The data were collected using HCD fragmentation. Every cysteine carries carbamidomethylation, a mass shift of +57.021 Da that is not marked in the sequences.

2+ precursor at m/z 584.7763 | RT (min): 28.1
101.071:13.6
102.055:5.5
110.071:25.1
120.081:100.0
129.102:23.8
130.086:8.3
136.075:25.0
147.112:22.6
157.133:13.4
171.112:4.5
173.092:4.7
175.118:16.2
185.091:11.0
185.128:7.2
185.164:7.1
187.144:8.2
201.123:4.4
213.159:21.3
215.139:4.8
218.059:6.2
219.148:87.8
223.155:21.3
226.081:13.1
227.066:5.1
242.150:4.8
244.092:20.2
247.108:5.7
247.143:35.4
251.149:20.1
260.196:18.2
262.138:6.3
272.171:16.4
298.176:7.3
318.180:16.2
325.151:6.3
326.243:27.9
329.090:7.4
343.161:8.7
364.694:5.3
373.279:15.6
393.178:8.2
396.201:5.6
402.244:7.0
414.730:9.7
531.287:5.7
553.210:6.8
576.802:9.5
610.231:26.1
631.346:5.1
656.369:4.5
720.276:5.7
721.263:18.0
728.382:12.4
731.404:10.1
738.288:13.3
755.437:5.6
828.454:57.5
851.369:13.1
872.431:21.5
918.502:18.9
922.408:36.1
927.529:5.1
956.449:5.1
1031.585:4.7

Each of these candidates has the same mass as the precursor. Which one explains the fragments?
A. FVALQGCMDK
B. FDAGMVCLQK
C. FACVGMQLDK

The answer is A.

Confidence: 99%
Marked peaks: 147.112 y1, 262.138 y2, 393.178 y3, 553.210 y4, 610.231 y5, 738.288 y6, 851.369 y7, 922.408 y8, 247.143 b2, 318.180 b3, 129.102 y1-H2O, 130.086 y1-NH3, 720.276 y6-H2O, 721.263 y6-NH3, 219.148 a2, 157.133 AL-CO internal, 171.112 VA internal, 185.128 AL internal, 218.059 GC internal, 242.150 LQ internal, 101.071 Imm-Q, 120.081 Imm-F